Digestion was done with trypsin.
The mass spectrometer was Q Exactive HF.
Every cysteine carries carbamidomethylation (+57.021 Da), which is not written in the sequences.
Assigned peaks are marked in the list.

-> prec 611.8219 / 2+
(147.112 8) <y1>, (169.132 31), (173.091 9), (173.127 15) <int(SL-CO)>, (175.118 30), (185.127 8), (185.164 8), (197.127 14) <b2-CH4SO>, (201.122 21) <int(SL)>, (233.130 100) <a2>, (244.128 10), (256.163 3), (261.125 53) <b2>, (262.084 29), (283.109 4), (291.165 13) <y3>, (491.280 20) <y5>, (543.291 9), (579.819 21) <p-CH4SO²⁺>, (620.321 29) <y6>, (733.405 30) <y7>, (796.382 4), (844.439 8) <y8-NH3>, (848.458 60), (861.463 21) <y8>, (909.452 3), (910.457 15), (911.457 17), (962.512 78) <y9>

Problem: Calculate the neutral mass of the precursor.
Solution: Computed: 1221.629 Da. Method: (m/z − 1.00728) × 2.

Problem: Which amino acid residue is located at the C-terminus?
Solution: Lysine, written K.

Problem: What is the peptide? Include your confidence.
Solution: M[Oxidation]LTQLESLGSK - 99%